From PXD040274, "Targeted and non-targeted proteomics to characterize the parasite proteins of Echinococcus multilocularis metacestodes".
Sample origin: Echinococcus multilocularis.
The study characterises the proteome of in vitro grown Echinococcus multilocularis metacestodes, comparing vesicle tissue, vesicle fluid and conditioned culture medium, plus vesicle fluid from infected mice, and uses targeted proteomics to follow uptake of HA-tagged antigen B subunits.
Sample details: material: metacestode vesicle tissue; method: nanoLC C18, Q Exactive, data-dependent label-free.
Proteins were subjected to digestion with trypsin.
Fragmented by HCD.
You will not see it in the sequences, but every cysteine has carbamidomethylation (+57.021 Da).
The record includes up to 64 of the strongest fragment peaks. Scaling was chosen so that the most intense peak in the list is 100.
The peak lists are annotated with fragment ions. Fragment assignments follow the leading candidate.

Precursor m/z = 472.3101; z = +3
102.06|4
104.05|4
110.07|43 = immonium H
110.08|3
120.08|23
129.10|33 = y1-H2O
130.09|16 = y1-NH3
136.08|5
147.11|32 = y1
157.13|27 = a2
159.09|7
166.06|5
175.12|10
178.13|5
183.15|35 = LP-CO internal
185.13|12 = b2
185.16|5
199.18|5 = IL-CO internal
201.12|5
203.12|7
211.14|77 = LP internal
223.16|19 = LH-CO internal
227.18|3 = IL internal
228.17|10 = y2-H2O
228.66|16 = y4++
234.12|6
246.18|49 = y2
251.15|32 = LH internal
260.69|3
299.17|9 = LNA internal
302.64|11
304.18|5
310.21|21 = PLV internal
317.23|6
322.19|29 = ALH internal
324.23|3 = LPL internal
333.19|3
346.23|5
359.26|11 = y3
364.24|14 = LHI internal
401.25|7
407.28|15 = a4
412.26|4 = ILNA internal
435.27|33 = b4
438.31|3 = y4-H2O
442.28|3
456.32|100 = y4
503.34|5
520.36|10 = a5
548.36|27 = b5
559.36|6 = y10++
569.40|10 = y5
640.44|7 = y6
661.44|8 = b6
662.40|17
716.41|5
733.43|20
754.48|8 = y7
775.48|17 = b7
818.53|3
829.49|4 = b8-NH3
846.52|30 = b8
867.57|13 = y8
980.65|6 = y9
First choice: LALHILNALPLVK
Assignment confidence: high
Calculated mass: 1413.9072 Da
Error: +0.9 ppm
Intensity explained: 81%
From protein: Myoferlin (EmuJ_000825200, A0A068YBK7)
Protein positions: 1711-1723
Taxon: Echinococcus multilocularis
Order not fixed by the main ion series: L1-A2